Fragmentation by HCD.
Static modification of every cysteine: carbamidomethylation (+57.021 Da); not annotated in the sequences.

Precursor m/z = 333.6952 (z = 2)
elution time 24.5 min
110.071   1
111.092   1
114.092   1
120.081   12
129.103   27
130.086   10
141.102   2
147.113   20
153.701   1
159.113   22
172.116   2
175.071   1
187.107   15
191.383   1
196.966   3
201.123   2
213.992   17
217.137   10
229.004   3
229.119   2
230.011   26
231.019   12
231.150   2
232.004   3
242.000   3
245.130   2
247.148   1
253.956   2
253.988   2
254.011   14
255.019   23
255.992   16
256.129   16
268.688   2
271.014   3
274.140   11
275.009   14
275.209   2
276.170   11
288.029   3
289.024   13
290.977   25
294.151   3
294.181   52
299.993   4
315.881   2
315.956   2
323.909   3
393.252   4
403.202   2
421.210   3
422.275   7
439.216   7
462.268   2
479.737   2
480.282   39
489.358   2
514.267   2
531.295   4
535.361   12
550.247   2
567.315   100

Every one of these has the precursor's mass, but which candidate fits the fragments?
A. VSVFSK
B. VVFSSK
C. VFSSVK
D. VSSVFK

Choose D, VSSVFK. Matches among the b and y ions: 4 for A, 2 for B, 4 for C and 7 for D.

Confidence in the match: 98%
Peak labels: 120.08 is imm(F); 129.10 is y(1)-H2O; 130.09 is y(1)-NH3; 147.11 is y(1); 159.11 is a(2); 175.07 is int SS; 187.11 is b(2); 256.13 is b(3)-H2O; 274.14 is b(3); 276.17 is y(2)-H2O; 294.18 is y(2); 393.25 is y(3); 421.21 is int SSVF; 462.27 is y(4)-H2O; 480.28 is y(4); 567.32 is y(5)